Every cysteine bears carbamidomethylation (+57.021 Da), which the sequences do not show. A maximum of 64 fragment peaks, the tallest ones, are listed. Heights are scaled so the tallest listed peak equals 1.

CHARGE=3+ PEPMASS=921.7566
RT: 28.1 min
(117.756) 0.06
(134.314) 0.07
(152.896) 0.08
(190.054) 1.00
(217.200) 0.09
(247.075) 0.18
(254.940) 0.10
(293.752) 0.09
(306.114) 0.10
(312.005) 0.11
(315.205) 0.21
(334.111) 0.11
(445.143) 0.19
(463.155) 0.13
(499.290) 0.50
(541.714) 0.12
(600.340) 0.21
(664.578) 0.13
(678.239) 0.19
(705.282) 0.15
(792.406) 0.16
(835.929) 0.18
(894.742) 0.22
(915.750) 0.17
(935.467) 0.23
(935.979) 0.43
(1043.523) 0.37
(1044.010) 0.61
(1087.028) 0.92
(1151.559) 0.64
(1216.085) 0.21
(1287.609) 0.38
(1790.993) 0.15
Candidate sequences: {"(ac)-M(ox)GSEQSSEAESRPNDLNSSVTPSPAK": "90%"}
Elemental formula: C110H179N33O48S
Precursor mass error: +6.5 ppm
Share of listed intensity explained: 58%
Precursor neutral mass: 2762.248 Da
Order not shown by the fragments: S7-E8, A9-V20, P22-S23, P24-K26
Identified fragments:
(117.756) 0.06 n/a
(134.314) 0.07 n/a
(152.896) 0.08 n/a
(190.054) 1.00 b1
(217.200) 0.09 n/a
(247.075) 0.18 b2
(254.940) 0.10 n/a
(293.752) 0.09 n/a
(306.114) 0.10 a3
(312.005) 0.11 n/a
(315.205) 0.21 y3
(334.111) 0.11 b3
(445.143) 0.19 b4-H2O
(463.155) 0.13 b4
(499.290) 0.50 y5
(541.714) 0.12 n/a
(600.340) 0.21 y6
(664.578) 0.13 n/a
(678.239) 0.19 b6
(705.282) 0.15 n/a
(792.406) 0.16 n/a
(835.929) 0.18 n/a
(894.742) 0.22 n/a
(915.750) 0.17 prec-H2O+++
(935.467) 0.23 y18++
(935.979) 0.43 n/a
(1043.523) 0.37 y20++
(1044.010) 0.61 n/a
(1087.028) 0.92 y21++
(1151.559) 0.64 n/a
(1216.085) 0.21 n/a
(1287.609) 0.38 y25++
(1790.993) 0.15 n/a

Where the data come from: This one is from Homo sapiens. Proteolysis was carried out with trypsin. MS2 fragmentation method: HCD.